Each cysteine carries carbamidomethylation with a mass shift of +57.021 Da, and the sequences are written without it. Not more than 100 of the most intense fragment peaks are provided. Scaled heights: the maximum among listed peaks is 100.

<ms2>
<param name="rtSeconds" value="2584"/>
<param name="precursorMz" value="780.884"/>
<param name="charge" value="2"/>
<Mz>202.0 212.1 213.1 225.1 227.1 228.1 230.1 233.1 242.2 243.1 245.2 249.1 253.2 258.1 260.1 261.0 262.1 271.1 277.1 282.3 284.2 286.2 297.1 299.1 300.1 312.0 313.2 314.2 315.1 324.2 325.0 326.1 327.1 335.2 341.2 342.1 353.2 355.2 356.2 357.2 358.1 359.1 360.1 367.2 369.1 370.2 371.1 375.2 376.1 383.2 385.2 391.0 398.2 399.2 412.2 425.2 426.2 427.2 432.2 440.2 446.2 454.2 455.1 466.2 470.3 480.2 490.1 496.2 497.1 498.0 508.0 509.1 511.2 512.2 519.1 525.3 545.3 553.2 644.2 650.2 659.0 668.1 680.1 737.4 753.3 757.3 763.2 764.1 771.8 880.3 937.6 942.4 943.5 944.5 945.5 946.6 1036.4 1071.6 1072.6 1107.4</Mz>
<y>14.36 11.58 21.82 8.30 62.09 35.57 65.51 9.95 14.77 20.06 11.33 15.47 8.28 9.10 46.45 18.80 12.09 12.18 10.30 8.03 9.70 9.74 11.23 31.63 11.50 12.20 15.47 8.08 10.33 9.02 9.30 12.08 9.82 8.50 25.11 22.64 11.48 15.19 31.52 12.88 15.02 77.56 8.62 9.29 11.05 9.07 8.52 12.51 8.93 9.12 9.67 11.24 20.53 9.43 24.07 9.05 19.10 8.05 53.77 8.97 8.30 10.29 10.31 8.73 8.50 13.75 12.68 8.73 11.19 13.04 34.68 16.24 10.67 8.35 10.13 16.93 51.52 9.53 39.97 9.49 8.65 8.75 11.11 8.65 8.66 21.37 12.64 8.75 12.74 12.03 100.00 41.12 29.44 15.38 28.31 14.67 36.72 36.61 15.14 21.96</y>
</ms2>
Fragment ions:
  260.1 y2
  375.2 y3
  432.2 y4
  545.3 y5
  644.2 y6
  757.3 y7
  942.4 y9
  1071.6 y10
  230.1 b2
  359.1 b3
  490.1 b4
  243.1 y2-NH3
  212.1 b2-H2O
  202.0 a2
  771.8 parent-H2O++
  360.1 b3 iso1
  943.5 y9 iso1
  1072.6 y10 iso1
Match: NDEMEGQIVIGDLK
Probability correct: 99%
Chemical formula: C65H109N17O25S; Calculated monoisotopic mass: 1559.7501 Da; Source protein: Alkaline phosphatase synthesis transcriptional regulatory protein PhoP (phoP, P13792); Protein's organism: Bacillus subtilis; Observed mass: 1559.753 Da; Order not shown by the fragments: N1-D2, G6-Q7, L13-K14

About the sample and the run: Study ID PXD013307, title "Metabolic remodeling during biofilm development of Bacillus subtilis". The sample is from Bacillus subtilis subsp. subtilis NCIB 3610 = ATCC 6051 = DSM 10. Conditions of this sample: strain: NCIB 3610; material: pellicle biofilm cells; time: 32 h. Proteins were cut into peptides with trypsin. Peptide fragmentation: HCD. MS2 resolution: low (0.5 m/z tolerance).